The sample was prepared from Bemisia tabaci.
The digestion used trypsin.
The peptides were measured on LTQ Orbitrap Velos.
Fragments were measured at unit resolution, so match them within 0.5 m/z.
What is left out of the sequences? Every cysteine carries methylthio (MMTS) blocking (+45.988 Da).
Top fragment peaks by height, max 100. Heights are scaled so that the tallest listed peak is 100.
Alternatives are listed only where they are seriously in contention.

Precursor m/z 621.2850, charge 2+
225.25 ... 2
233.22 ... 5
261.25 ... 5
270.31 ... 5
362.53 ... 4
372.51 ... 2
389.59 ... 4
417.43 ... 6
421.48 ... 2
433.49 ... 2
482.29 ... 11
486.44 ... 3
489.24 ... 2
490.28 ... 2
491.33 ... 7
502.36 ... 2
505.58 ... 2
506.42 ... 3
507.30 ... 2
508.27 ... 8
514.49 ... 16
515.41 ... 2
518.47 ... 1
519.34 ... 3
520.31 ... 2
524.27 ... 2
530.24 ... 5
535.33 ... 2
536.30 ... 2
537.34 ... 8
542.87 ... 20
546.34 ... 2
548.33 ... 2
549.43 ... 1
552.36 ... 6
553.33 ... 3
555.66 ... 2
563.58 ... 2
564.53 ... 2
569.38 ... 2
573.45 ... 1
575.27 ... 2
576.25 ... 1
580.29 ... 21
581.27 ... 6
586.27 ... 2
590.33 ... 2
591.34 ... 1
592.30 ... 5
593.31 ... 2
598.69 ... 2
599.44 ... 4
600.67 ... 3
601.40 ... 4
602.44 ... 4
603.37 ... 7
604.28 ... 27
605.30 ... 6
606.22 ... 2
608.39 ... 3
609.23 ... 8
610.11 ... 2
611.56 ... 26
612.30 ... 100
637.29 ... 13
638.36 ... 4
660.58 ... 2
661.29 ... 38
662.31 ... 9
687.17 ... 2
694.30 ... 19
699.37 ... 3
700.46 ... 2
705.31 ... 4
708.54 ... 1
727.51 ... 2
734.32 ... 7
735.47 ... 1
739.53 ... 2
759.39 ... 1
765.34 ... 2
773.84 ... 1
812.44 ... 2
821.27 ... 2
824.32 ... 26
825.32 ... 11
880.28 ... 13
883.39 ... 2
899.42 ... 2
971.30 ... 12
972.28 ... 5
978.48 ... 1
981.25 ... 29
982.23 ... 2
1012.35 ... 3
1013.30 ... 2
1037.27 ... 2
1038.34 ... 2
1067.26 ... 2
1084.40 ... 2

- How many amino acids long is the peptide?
  Number of residues: 10.

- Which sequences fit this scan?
  LFTWADSMDR (firm)

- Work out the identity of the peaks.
  612.30 [parent-H2O(2+)], 981.25 [y8], 694.30 [y6], 880.28 [y7], 482.29 [y8-H2O(2+)], 508.27 [y4], 734.32 [b6], 261.25 [b2], 233.22 [a2], 530.24 [b4-H2O], 601.40 [b5-H2O], 548.33 [b4], 982.23 [y8 iso1], 735.47 [b6 iso1]

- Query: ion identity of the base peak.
  m/z 612.30 represents parent-H2O(2+), namely the whole peptide after loss of water.

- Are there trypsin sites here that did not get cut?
  Zero missed sites.